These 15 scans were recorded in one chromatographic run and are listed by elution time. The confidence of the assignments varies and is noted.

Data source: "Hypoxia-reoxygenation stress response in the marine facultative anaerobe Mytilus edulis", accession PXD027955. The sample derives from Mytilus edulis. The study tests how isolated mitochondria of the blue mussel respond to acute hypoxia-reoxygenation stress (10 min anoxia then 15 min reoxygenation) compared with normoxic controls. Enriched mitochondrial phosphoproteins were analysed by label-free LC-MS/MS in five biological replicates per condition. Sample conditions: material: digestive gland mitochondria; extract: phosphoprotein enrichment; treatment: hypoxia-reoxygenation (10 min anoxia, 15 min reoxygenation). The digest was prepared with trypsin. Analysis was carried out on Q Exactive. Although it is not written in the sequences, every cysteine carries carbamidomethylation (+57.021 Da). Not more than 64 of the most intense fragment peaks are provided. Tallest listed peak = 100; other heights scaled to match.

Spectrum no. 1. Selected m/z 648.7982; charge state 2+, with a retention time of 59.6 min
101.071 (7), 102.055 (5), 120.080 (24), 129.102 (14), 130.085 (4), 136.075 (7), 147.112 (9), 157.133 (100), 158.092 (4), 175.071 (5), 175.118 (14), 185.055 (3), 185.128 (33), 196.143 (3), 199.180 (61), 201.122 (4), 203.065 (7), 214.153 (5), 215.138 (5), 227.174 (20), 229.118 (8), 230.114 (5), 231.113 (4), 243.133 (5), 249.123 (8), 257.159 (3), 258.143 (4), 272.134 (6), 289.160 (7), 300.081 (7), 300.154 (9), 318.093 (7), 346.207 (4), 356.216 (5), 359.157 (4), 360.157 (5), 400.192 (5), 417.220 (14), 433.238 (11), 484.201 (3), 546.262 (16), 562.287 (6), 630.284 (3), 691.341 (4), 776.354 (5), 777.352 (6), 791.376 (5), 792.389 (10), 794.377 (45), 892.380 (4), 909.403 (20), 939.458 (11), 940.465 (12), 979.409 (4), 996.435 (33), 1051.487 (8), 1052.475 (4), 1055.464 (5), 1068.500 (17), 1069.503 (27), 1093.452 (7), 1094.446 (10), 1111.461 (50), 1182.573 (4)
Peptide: ALDSDFTEQNR with an M+1 precursor
Chance of being right: 99%
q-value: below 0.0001
Measured neutral mass: 1295.582 Da (M+1 peak)
Fragment ions: 101.07 -> Q immonium, 102.06 -> E immonium, 120.08 -> F immonium, 157.13 -> a2, 158.09 -> y1-NH3, 175.07 -> int. DS-CO, 175.12 -> y1, 185.06 -> int. DS-H2O, 185.13 -> b2, 201.12 -> int. LD-CO, 203.07 -> int. DS, 229.12 -> int. LD, 231.11 -> int. FT-H2O, 249.12 -> int. FT, 272.13 -> y2-NH3, 289.16 -> y2, 300.08 -> int. DSD-H2O, 300.15 -> b3, 318.09 -> int. DSD, 359.16 -> int. TEQ, 400.19 -> y3-NH3, 417.22 -> y3, 484.20 -> b5-H2O, 546.26 -> y4, 630.28 -> y5-NH3, 777.35 -> y6-NH3, 794.38 -> y6, 892.38 -> y7-NH3, 909.40 -> y7, 979.41 -> y8-NH3, 996.44 -> y8, 1093.45 -> y9-H2O, 1094.45 -> y9-H2O isotope, 1111.46 -> y9

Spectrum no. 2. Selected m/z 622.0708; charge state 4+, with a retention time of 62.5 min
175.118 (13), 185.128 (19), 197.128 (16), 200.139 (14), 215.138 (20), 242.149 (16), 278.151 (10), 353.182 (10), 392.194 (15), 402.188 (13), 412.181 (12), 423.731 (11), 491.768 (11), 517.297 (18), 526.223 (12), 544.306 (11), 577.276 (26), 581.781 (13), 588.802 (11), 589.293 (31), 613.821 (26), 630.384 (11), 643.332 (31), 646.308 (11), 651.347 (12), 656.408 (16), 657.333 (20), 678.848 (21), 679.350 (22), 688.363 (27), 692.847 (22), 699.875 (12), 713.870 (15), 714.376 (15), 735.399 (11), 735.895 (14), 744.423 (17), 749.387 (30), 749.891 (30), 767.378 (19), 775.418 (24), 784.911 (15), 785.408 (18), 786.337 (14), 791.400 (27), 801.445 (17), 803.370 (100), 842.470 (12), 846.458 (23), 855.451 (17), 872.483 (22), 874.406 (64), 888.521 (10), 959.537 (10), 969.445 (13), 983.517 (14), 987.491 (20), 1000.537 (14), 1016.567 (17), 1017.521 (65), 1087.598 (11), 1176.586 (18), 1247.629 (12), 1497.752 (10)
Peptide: LAGIVRPHDLQCHLAPEGQNMK with an M+1 precursor
Chance of being right: 90%
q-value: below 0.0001
Measured neutral mass: 2484.254 Da (M+1 peak)
Fragment ions: 185.13 -> b2, 242.15 -> b3, 278.15 -> y2, 392.19 -> y3, 402.19 -> y7++, 412.18 -> int. PEGQ, 526.22 -> int. PEGQN, 577.28 -> y5, 749.39 -> b13++, 749.89 -> b13++ isotope, 767.38 -> y20+++, 786.34 -> y7-NH3, 803.37 -> y7, 874.41 -> y8, 959.54 -> b9, 987.49 -> y9, 1497.75 -> b13

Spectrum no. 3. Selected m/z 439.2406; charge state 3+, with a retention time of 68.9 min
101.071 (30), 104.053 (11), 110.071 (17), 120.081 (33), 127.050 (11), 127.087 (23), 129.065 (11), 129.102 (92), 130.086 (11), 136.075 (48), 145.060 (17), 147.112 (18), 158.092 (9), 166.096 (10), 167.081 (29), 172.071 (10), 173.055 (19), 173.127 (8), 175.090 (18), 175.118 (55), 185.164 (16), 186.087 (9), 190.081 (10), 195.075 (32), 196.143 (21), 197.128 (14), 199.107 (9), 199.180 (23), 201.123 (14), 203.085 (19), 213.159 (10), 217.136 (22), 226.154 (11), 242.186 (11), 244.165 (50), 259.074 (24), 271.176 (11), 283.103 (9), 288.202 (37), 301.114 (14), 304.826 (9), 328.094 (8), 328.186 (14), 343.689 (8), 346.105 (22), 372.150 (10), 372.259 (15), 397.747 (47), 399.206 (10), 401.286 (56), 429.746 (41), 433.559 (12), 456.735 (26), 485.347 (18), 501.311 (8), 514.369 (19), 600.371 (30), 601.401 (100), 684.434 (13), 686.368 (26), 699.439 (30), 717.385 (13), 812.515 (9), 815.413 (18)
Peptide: DGQAMIVDIKPK with an M+1 precursor
Chance of being right: 99%
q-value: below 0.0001
Measured neutral mass: 1314.700 Da (M+1 peak)
Fragment ions: 101.07 -> Q immonium, 104.05 -> M immonium, 129.10 -> y1-H2O, 130.09 -> y1-NH3, 145.06 -> a2, 147.11 -> y1, 173.06 -> b2, 226.15 -> y2-H2O, 244.17 -> y2, 283.10 -> b3-H2O, 301.11 -> b3, 372.15 -> b4, 372.26 -> y3, 485.35 -> y4, 600.37 -> y5, 699.44 -> y6, 812.52 -> y7

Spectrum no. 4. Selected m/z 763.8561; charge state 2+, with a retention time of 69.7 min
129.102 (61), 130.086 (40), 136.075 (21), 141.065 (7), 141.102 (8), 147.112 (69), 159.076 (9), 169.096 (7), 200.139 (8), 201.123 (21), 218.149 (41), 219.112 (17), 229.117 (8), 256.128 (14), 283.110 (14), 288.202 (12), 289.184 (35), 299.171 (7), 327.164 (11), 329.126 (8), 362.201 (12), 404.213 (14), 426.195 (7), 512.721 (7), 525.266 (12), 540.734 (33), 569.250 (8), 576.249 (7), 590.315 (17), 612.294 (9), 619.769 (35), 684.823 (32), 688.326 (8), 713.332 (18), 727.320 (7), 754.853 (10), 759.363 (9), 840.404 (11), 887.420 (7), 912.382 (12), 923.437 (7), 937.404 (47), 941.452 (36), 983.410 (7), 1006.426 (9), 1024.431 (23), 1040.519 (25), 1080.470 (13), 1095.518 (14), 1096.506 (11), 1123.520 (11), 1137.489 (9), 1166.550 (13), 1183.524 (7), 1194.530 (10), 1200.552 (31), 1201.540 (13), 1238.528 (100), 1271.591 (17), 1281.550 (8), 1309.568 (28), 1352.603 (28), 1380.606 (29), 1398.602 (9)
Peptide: TGPACVTLDSVDAAK + a sodium ion in place of a proton (+21.982 Da) (site open)
Chance of being right: 90%
Measured neutral mass: 1525.698 Da
Fragment ions: 129.10 -> y1-H2O, 130.09 -> y1-NH3, 141.07 -> b2-H2O, 141.10 -> int. PA-CO, 147.11 -> y1, 159.08 -> b2, 169.10 -> int. PA, 200.14 -> y2-H2O, 201.12 -> y2-NH3, 218.15 -> y2, 256.13 -> b3, 289.18 -> y3, 299.17 -> a4, 327.16 -> b4, 329.13 -> int. PAC, 404.21 -> y4, 590.32 -> y6, 684.82 -> y13++, 713.33 -> y14++, 727.32 -> y7, 754.85 -> p-H2O++, 840.40 -> y8, 923.44 -> y9-H2O, 937.40 -> b9, 941.45 -> y9, 1006.43 -> b10-H2O, 1024.43 -> b10, 1040.52 -> y10, 1183.52 -> y11-NH3, 1200.55 -> y11, 1238.53 -> b12, 1271.59 -> y12, 1309.57 -> b13, 1352.60 -> a14, 1380.61 -> b14

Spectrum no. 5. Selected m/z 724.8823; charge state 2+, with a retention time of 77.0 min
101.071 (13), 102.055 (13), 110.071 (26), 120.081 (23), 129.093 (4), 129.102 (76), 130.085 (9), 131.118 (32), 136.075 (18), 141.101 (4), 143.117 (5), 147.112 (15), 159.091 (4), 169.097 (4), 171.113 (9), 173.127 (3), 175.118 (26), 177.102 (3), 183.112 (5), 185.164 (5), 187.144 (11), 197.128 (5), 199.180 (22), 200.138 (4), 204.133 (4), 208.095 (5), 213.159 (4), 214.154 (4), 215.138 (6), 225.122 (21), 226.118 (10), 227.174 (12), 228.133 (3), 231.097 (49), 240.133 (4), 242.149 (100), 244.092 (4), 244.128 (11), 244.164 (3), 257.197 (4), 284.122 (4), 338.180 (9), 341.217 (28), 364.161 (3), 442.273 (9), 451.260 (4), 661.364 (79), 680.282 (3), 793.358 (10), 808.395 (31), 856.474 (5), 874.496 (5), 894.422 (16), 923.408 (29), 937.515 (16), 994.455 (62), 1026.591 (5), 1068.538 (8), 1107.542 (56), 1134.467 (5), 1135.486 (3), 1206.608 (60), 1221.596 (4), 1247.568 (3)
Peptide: LQVLADNNEIYR with an M+1 precursor
Chance of being right: 99%
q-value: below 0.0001
Measured neutral mass: 1447.750 Da (M+1 peak)
Fragment ions: 101.07 -> Q immonium, 102.06 -> E immonium, 136.08 -> Y immonium, 175.12 -> y1, 185.16 -> int. VL-CO, 200.14 -> int. QV-CO, 213.16 -> int. VL, 214.15 -> a2, 225.12 -> b2-NH3, 228.13 -> int. QV, 242.15 -> b2, 244.09 -> int. NE, 338.18 -> y2, 341.22 -> b3, 451.26 -> y3, 808.40 -> y6, 923.41 -> y7, 994.46 -> y8, 1107.54 -> y9, 1206.61 -> y10

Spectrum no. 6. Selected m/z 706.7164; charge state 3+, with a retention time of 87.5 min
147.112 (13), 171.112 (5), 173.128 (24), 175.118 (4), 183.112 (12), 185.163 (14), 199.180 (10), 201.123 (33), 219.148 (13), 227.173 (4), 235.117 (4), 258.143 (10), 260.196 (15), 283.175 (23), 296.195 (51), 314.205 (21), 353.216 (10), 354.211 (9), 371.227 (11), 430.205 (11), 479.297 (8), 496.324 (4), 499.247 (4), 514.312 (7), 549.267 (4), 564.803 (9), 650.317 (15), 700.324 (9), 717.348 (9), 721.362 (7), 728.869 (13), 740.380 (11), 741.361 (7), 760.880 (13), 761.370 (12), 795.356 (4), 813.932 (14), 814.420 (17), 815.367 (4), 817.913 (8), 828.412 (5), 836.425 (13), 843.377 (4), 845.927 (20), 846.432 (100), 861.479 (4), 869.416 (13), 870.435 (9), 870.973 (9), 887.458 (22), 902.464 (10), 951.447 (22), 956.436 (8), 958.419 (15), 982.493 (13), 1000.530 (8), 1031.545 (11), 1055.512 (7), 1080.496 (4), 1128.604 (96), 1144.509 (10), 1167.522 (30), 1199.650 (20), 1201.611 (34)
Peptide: ISLLGLSSM[+15.9949]APGKPVTCEIK with an M+1 precursor
Chance of being right: 99%
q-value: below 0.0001
Measured neutral mass: 2117.127 Da (M+1 peak)
Fragment ions: 147.11 -> y1, 171.11 -> int. LG, 173.13 -> a2, 183.11 -> b2-H2O, 199.18 -> int. LL-CO, 201.12 -> b2, 227.17 -> int. LL, 258.14 -> int. GLS, 260.20 -> y2, 283.18 -> int. PGK, 296.20 -> b3-H2O, 314.21 -> b3, 354.21 -> int. APGK, 371.23 -> y3-H2O, 479.30 -> int. PGKPV, 549.27 -> y4, 564.80 -> y10++, 650.32 -> y5, 717.35 -> y13++, 728.87 -> y14-CH4SO++, 760.88 -> y14++, 828.41 -> y7-H2O, 845.93 -> y16++, 846.43 -> y7, 902.46 -> y17++, 1031.55 -> y9, 1128.60 -> y10, 1199.65 -> y11

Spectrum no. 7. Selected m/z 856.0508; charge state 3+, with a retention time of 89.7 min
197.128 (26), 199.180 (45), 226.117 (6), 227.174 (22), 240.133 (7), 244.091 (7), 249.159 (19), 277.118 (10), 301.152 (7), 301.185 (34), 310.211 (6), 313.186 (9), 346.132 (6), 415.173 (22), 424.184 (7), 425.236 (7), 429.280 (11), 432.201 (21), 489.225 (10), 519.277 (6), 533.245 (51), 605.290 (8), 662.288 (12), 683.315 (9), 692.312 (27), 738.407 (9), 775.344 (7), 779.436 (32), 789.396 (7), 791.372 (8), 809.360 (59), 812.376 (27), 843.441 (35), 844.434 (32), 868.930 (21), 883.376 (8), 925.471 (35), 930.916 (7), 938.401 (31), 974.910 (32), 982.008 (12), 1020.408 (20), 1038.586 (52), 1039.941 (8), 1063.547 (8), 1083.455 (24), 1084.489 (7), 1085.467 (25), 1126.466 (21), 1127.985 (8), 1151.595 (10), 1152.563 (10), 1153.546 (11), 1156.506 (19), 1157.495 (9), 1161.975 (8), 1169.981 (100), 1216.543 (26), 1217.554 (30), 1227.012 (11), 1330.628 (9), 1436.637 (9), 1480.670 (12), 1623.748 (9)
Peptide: LLSSSEPSRCEYAFEFETPCR with an M+1 precursor
Chance of being right: 99%
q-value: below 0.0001
Measured neutral mass: 2565.131 Da (M+1 peak)
Fragment ions: 199.18 -> a2, 227.17 -> b2, 415.17 -> y3-NH3, 424.18 -> int. FEF, 432.20 -> y3, 533.25 -> y4, 662.29 -> y5, 809.36 -> y6, 938.40 -> y7, 974.91 -> y15++, 1085.47 -> y8, 1126.47 -> y18++, 1156.51 -> y9, 1169.98 -> y19++, 1480.67 -> b13

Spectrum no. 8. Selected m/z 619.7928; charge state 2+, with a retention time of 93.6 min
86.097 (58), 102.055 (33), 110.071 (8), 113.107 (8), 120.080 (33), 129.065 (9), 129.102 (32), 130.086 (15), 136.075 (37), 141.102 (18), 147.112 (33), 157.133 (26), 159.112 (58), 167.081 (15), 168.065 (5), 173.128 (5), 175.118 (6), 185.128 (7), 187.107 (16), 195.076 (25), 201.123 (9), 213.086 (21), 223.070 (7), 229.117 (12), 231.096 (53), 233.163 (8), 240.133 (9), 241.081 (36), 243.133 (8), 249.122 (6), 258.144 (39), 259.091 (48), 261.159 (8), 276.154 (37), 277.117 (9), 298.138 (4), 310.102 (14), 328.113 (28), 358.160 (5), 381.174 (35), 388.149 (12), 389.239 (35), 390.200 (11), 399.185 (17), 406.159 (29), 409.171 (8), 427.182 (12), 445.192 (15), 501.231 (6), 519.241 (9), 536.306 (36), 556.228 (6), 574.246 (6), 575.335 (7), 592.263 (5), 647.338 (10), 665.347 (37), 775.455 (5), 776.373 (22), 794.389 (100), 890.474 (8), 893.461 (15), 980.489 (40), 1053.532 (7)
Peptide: not identified
Measured neutral mass: 1237.571 Da

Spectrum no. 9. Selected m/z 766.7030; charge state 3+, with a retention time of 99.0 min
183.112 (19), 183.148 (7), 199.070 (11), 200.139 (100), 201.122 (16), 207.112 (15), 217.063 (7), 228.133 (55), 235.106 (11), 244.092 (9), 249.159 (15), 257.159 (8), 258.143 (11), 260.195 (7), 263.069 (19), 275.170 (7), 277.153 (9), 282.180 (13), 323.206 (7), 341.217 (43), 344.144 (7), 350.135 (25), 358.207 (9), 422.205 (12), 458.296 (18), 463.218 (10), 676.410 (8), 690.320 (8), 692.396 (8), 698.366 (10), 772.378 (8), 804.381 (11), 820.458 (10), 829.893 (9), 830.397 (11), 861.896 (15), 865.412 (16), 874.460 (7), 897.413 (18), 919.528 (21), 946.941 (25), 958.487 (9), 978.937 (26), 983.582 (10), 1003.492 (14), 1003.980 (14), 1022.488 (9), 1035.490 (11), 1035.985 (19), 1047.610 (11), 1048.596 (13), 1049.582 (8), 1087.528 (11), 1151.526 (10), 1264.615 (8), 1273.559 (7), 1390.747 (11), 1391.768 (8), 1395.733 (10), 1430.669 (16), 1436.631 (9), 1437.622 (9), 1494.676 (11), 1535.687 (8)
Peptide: NLIYADIDDIETRDEVM[+15.9949]QK with an M+1 precursor
Chance of being right: 99%
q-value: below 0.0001
Measured neutral mass: 2297.087 Da (M+1 peak)
Fragment ions: 200.14 -> a2, 228.13 -> b2, 257.16 -> y2-H2O, 258.14 -> y2-NH3, 275.17 -> y2, 323.21 -> b3-H2O, 341.22 -> b3, 344.14 -> int. DID, 350.14 -> int. YAD, 358.21 -> y3-CH4SO, 422.21 -> y3, 463.22 -> int. IYAD, 690.32 -> y11++, 772.38 -> y13-CH4SO++, 804.38 -> y13++, 829.89 -> y14-CH4SO++, 830.40 -> y14-CH4SO++ isotope, 861.90 -> y14++, 865.41 -> y15-CH4SO++, 897.41 -> y15++, 946.94 -> y16-CH4SO++, 958.49 -> y8-CH4SO, 978.94 -> y16++, 1003.49 -> y17-CH4SO++, 1022.49 -> y8, 1035.49 -> y17++, 1035.99 -> y17++ isotope, 1087.53 -> y9-CH4SO, 1151.53 -> y9, 1264.62 -> y10, 1430.67 -> y12-CH4SO, 1494.68 -> y12

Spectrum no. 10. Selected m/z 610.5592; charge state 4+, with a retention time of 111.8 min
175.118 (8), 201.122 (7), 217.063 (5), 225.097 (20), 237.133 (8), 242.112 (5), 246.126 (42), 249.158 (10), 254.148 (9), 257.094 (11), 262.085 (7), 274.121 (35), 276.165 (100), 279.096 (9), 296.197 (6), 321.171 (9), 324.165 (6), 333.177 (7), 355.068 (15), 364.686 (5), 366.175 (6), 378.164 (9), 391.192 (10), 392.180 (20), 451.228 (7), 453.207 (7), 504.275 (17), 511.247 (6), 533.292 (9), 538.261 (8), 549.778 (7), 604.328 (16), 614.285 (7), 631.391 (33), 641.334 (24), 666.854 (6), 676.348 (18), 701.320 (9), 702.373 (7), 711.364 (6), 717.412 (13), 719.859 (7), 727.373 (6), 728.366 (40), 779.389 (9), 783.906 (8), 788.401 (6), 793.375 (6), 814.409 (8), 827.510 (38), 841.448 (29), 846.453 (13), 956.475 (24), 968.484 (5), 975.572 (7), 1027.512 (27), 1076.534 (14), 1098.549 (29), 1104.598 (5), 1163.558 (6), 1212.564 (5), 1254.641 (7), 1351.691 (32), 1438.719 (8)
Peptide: LCLYDVVHSPGVAADLSHIDTR with an M+1 precursor
Chance of being right: 99%
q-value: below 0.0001
Measured neutral mass: 2438.208 Da (M+1 peak)
Fragment ions: 175.12 -> y1, 201.12 -> int. LS, 225.10 -> int. HS, 237.13 -> int. VH, 242.11 -> int. SPG, 246.13 -> a2, 254.15 -> int. PGV, 274.12 -> b2, 276.17 -> y2, 279.10 -> int. YD, 321.17 -> y5++, 324.17 -> int. VHS, 364.69 -> y6++, 366.18 -> int. HID, 378.16 -> int. YDV, 391.19 -> y3, 392.18 -> int. LYD, 451.23 -> int. DVVH, 453.21 -> int. DLSH, 504.28 -> y4, 511.25 -> int. PGVAAD, 549.78 -> y10++, 641.33 -> y5, 676.35 -> y13++, 719.86 -> y14++, 728.37 -> y6, 779.39 -> y15-H2O++, 788.40 -> y15++, 841.45 -> y7, 956.48 -> y8, 1027.51 -> y9, 1098.55 -> y10, 1254.64 -> y12, 1351.69 -> y13, 1438.72 -> y14

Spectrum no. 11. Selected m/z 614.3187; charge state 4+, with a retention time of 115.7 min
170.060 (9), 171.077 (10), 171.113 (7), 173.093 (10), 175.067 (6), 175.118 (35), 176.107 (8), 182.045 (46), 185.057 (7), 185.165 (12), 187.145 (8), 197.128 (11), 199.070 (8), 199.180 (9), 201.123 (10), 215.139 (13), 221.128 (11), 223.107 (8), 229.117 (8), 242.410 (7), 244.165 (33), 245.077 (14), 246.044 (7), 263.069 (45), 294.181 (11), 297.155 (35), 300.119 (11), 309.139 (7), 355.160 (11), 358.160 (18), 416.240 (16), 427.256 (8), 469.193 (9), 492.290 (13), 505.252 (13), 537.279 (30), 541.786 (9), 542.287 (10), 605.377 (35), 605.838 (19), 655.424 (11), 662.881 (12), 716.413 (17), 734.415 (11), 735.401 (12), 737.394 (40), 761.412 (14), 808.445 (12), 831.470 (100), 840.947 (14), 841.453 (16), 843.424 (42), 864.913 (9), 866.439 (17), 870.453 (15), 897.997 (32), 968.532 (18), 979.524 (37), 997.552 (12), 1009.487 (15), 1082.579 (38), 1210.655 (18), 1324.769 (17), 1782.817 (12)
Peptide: DM[+15.9949]TPAQIDEILKNHPEIVFAR with an M+1 precursor
Chance of being right: 98%
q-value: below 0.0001
Measured neutral mass: 2453.246 Da (M+1 peak)
Fragment ions: 175.12 -> y1, 199.07 -> b2-CH4SO, 263.07 -> b2, 297.16 -> int. PAQ, 300.12 -> b3-CH4SO, 358.16 -> int. IDE, 416.24 -> y7++, 492.29 -> y4, 541.79 -> y9++, 542.29 -> y9++ isotope, 605.38 -> y5, 605.84 -> y10++, 716.41 -> y6-H2O, 734.42 -> y6, 831.47 -> y7, 840.95 -> y14++, 841.45 -> y14++ isotope, 968.53 -> y8, 1082.58 -> y9, 1210.66 -> y10

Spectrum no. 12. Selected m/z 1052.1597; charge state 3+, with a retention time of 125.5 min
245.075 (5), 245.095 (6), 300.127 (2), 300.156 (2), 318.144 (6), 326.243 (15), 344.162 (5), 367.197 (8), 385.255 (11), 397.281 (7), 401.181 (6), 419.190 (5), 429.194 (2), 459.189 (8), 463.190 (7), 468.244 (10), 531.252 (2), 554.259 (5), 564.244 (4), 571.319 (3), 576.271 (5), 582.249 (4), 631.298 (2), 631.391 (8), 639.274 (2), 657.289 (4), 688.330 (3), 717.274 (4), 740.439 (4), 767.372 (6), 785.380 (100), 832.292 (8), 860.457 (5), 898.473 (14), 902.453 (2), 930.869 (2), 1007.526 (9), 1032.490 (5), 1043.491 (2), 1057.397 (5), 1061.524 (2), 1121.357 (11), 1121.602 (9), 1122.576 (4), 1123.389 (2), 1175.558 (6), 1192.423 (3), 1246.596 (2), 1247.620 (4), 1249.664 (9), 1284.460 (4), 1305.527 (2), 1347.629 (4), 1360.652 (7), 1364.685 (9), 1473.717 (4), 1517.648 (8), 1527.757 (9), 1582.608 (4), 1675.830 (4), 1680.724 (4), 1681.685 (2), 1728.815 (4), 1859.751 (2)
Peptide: VILAPM[+15.9949]VDEEDSSDYINANYIPGYTYGK with an M+1 precursor
Chance of being right: 98%
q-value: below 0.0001
Measured neutral mass: 3153.457 Da (M+1 peak)
Fragment ions: 245.08 -> int. DE, 245.10 -> int. PM[+15.9949], 300.13 -> int. NAN, 318.14 -> int. PGY, 326.24 -> b3, 344.16 -> int. PM[+15.9949]V, 367.20 -> y3, 397.28 -> b4, 419.19 -> int. PGYT, 459.19 -> int. PM[+15.9949]VD, 463.19 -> int. NANY, 468.24 -> y4, 631.30 -> y5, 639.27 -> int. PGYTYG, 688.33 -> y6, 717.27 -> int. PM[+15.9949]VDEE, 740.44 -> b7, 767.37 -> y7-H2O, 785.38 -> y7, 898.47 -> y8, 1061.52 -> y9, 1175.56 -> y10, 1246.60 -> y11, 1360.65 -> y12, 1473.72 -> y13, 1517.65 -> b14, 1680.72 -> b15

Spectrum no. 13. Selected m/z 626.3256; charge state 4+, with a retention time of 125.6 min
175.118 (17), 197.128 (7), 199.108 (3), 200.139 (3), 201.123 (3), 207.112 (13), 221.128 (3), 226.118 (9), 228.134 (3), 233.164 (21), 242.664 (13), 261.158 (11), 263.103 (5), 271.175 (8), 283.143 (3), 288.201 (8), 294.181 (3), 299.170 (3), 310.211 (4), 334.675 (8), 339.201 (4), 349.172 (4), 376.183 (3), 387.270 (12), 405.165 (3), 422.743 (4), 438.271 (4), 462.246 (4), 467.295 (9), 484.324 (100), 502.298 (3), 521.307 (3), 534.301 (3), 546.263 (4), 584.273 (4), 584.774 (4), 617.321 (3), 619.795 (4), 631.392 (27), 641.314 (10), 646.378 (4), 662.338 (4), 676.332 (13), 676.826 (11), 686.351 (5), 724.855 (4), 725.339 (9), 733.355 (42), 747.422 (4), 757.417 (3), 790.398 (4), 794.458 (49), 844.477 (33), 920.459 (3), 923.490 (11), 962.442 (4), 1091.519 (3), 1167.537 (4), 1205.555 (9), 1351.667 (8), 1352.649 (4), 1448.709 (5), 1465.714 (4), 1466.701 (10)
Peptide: IFDKDDRYNLANIEYFPVLR with an M+1 precursor
Chance of being right: 98%
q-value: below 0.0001
Measured neutral mass: 2501.273 Da (M+1 peak)
Fragment ions: 175.12 -> y1, 197.13 -> int. PV, 200.14 -> int. NL-CO, 228.13 -> int. NL, 233.16 -> a2, 242.66 -> y4++, 261.16 -> b2, 263.10 -> int. FD, 271.18 -> y2-NH3, 288.20 -> y2, 299.17 -> int. NLA, 310.21 -> int. PVL, 376.18 -> b3, 387.27 -> y3, 462.25 -> y7++, 467.30 -> y4-NH3, 484.32 -> y4, 584.27 -> b9++, 584.77 -> b9++ isotope, 631.39 -> y5, 676.33 -> b11++, 733.36 -> b12++, 794.46 -> y6, 923.49 -> y7, 1167.54 -> b9, 1351.67 -> b11, 1465.71 -> b12

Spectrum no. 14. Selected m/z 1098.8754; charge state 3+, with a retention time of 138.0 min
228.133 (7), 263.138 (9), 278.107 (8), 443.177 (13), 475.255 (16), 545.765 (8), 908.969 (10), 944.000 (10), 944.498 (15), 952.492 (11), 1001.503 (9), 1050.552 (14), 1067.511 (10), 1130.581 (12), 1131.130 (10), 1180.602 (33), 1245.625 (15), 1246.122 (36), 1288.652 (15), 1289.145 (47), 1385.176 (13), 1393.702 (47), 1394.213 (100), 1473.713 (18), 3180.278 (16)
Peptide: ISM[+15.9949]CPLSETCVIAGTAGQVLVLQMEREER with an M+1 precursor
Chance of being right: 60%
Measured neutral mass: 3293.604 Da (M+1 peak)
Fragment ions: 545.77 -> y8++, 944.00 -> y17++, 944.50 -> y17++ isotope, 1180.60 -> y21++, 1288.65 -> y23++, 1289.15 -> y23++ isotope, 1385.18 -> y25-NH3++, 1393.70 -> y25++, 1394.21 -> y25++ isotope, 1473.71 -> y26++

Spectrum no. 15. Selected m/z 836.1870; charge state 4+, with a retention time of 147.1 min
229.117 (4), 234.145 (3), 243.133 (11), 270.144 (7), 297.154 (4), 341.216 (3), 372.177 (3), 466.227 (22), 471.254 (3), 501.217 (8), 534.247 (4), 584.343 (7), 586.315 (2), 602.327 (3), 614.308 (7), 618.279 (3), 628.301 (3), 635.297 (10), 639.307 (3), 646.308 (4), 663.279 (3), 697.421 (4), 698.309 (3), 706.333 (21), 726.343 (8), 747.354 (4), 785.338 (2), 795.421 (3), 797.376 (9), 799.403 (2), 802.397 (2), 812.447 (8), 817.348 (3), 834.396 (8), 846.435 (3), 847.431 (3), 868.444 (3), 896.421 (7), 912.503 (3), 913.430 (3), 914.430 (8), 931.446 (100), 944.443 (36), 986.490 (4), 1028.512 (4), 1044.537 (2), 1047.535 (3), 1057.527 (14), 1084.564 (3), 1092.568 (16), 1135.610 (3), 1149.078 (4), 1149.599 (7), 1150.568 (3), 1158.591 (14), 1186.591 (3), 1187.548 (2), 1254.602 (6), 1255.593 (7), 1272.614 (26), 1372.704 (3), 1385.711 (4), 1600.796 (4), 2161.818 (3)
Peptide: IEEELKGICNSVLDILDKNLIPQATNGESK with an M+1 precursor
Chance of being right: 50%
Next best: IEEELKGICNSVLDILDKN[+0.9840]LIPQATNGESK [45%]
Measured neutral mass: 3340.719 Da (M+1 peak)
Fragment ions for the leading candidate: 229.12 -> int. LD, 234.15 -> y2, 243.13 -> b2, 297.15 -> int. PQA, 341.22 -> int. NLI, 372.18 -> b3, 466.23 -> y9++, 471.25 -> int. LDKN, 501.22 -> b4, 534.25 -> y5, 614.31 -> b5, 618.28 -> y6-NH3, 628.30 -> b11-H2O++, 635.30 -> y6, 706.33 -> y7, 834.40 -> y8, 912.50 -> b8, 913.43 -> y9-H2O, 914.43 -> y9-NH3, 931.45 -> y9, 1044.54 -> y10, 1092.57 -> b19++, 1186.59 -> b10, 1255.59 -> b11-H2O, 1372.70 -> b12, 1600.80 -> b14